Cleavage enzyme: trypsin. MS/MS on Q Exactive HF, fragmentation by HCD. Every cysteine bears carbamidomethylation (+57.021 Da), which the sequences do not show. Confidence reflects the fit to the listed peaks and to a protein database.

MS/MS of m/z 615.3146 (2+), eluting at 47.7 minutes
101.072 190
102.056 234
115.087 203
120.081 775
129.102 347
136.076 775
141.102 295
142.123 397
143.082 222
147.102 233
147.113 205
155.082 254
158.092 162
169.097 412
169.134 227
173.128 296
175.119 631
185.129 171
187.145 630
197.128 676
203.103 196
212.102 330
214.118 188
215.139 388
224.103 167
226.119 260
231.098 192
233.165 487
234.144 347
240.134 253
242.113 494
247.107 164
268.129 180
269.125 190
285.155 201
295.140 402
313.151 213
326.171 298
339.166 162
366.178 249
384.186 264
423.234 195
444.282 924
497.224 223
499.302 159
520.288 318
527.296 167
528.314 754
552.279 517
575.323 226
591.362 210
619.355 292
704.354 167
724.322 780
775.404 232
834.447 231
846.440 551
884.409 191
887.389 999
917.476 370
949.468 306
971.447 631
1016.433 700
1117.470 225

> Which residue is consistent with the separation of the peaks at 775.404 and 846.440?
They sit 71.036 apart, and that matches alanine (A) (residue mass 71.037).

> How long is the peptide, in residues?
Its length is 13 residues.

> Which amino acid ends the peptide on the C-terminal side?
Lysine, K.

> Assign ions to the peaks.
- 147.113: y1 +K
- 234.144: y2 +S
- 444.282: y4 +PL
- 575.323: y5 +M
- 775.404: y7 +AE
- 846.440: y8 +A
- 917.476: y9 +A
- 242.113: b3 +SGP
- 313.151: b4 +A
- 384.186: b5 +A
- 129.102: y1-H2O
- 224.103: b3-H2O
- 295.140: b4-H2O
- 366.178: b5-H2O
- 214.118: a3
- 285.155: a4
- 226.119: GPA internal
- 240.134: PAA internal
- 102.056: immonium E

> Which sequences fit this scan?
SGPAAAAEMPLSK (firm)
Looks chimeric with: LTEYGDEFTR (2+), giving y1 175.119, b2 215.139, y3 423.234, y4 552.279, y6 724.322, y7 887.389, y8 1016.433